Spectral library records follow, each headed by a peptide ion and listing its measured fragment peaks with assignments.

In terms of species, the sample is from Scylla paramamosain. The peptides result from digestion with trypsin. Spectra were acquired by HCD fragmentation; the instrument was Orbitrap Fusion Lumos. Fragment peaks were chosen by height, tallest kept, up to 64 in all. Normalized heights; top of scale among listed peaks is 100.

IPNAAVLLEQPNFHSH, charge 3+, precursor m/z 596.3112
101.07 21 imm Q
102.06 21 imm E
110.07 60 imm H
120.08 20 imm F
129.07 13
136.08 15
156.08 28 y1
159.09 16
175.12 12
178.30 10
186.09 8 internal NA
199.18 11
212.10 50 internal PN
215.14 9 internal LE-CO
225.10 33 y2-H2O
240.10 18
243.11 36 y2
243.13 14 internal LE
251.15 8
257.12 12 internal NAA
268.14 8
283.14 55 internal PNA
285.13 10 internal FH
310.15 8
323.14 9
325.19 9 b3
326.18 8
337.15 18
354.18 71 internal PNAA
359.17 20 internal PNF
362.16 18 y3-H2O
369.67 12 y6 2+
380.17 28 y3
396.22 12 b4
425.25 11
427.17 10
436.22 19
439.27 11 a5
453.25 68 internal PNAAV
467.26 32 b5
468.24 19
496.23 20 internal PNFH
497.25 19
514.20 10
525.24 81
527.24 15 y4
527.26 8
538.33 26 a6
549.30 21 b6-NH3
565.25 10
566.33 100 b6
568.28 35
583.26 24 internal PNFHS
601.27 9
634.39 9
641.28 18 y5
651.42 16 a7
662.39 10 b7-NH3
679.41 44 b7
720.32 17 y6-H2O
738.33 75 y6
848.38 9 y7-H2O
849.36 23 y7-NH3
960.40 13
Match confidence: near certain, 99%

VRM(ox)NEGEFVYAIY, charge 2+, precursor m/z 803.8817
102.06 4 imm E
110.07 15
119.05 4
120.08 49 imm F
127.09 4
129.10 6
136.08 100 imm Y
157.13 16 internal AI-CO
159.09 7
165.05 5
169.10 4
175.12 6
178.31 13
182.08 9 y1
183.11 4
185.13 4 internal AI
187.07 4 internal EG
202.08 4
207.11 9 internal YA-CO
219.15 8
235.11 12 internal YA
235.14 6 internal VY-CO
239.15 6 b2-NH3
261.16 4
263.14 6 internal VY
283.14 6
295.17 10 y2
308.17 4
408.17 4 b7-NH3 2+
416.68 7 b7 2+
467.71 4
473.25 4
476.22 7
481.70 4 b8-NH3 2+
490.22 10 b8 2+
582.30 5 b5-CH4SO
646.30 8 b5
656.37 12
702.39 5
703.32 6 b6
733.29 4
740.37 9
768.36 30 b7-CH4SO
773.43 9
832.36 76 b7
880.36 5
886.51 5
887.44 21
915.43 34 b8-CH4SO
951.43 15 a8
979.43 93 b8
986.50 57
1014.50 38 b9-CH4SO
1050.50 34 a9
1078.50 55 b9
1149.57 35
1177.56 19 b10-CH4SO
1213.57 5 a10
1220.61 66
1241.57 6 b10
1248.60 22 b11-CH4SO
1284.60 10 a11
1312.60 6 b11
1333.69 4
Match confidence: near certain, 99%

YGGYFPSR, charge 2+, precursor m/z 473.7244
110.07 5
112.09 2 imm R-NH3
115.09 1
116.07 1
119.05 5
120.08 10 imm F
129.10 2
130.07 2
132.08 2
136.08 100 imm Y
147.04 4
148.08 5
157.10 1 internal PS-CO
157.11 1 y1-H2O
158.09 3 y1-NH3
159.09 6
170.06 5
173.13 3
175.12 16 y1
178.30 5
185.09 3 internal PS
193.10 11 a2
201.12 2
202.12 2
217.13 2
221.09 13 b2
227.08 2
233.09 2
244.11 1
245.12 4 y2-NH3
250.12 2 a3
255.14 5
262.15 3 y2
270.12 1
272.17 1
273.18 1
278.11 14 b3
283.14 2
299.17 3
324.17 2
341.19 2 y3-H2O
342.18 22 y3-NH3
359.20 21 y3
368.16 1 internal GYF
380.16 1
396.16 2
397.19 2
413.18 3
432.26 2
488.26 1 y4-H2O
489.24 5 y4-NH3
494.24 1
506.27 17 y4
531.32 2
632.37 2
669.33 6 y5
703.41 2
708.35 1 y6-H2O
726.36 19 y6
760.43 6
765.37 2 y7-H2O
766.35 1 y7-NH3
783.38 47 y7
Match confidence: near certain, 99%

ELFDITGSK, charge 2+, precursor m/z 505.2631
102.05 6 a1
110.07 31
120.08 100 imm F
127.09 7
129.10 15 y1-H2O
130.07 4
130.09 5 y1-NH3
132.10 4
136.08 10
143.12 5
147.11 12 y1
149.04 18
158.09 4
159.09 28
166.09 4
167.06 18
175.09 5
175.12 22
178.30 11
183.15 6
187.09 4
197.13 28
201.12 10
211.14 4
215.14 57 a2
216.13 5 y2-H2O
217.10 5
225.12 6 b2-H2O
229.12 5
229.15 13
234.14 13 y2
235.11 9
243.13 6 b2
249.12 5
263.10 18
281.05 6
283.05 6
288.20 23
289.21 30
291.17 28 y3
299.06 26
301.06 23
340.14 4
344.98 7
346.97 12
350.15 5
361.03 6
361.18 9
374.20 6 y4-H2O
392.21 49 y4
400.98 11
417.03 8
418.99 48
476.21 8
517.27 4
589.29 6
602.31 5 y6-H2O
620.32 38 y6
654.33 6
749.38 4 y7-H2O
767.39 30 y7
769.36 5
779.37 4
939.46 4
Match confidence: near certain, 99%

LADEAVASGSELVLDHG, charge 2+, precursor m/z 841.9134
101.07 5
102.06 6 imm E
110.07 100 imm H
120.08 25
127.09 10
129.10 11
136.08 21
156.08 18
157.13 10 a2
159.08 6
159.09 12
171.11 5
175.12 19
178.13 5
178.30 18
178.31 10
183.11 8
183.15 10
185.09 5
185.13 11 b2
187.07 13
195.09 5 y2-H2O
199.07 5
201.09 9
201.12 7
211.14 7
213.10 25 y2
215.14 5
217.08 12
217.13 5
223.16 10
225.10 8
233.13 9
235.12 14
239.11 5
242.15 5 internal AVA
245.08 23
251.15 10
253.09 9
253.13 10
256.09 5
261.12 5
300.16 16 b3
310.11 5 y3-H2O
316.11 32 internal ADE
328.12 14 y3
343.12 7
362.18 7
366.18 6 internal LDH
376.15 14
387.15 11 internal ADEA
414.16 5
423.20 5 y4-H2O
441.21 15 y4
455.21 5
456.21 6
474.22 5
500.23 5 b5
527.24 6
540.27 5 y5
545.26 5
567.29 6
600.30 6
1084.53 6 y11
Match confidence: near certain, 99%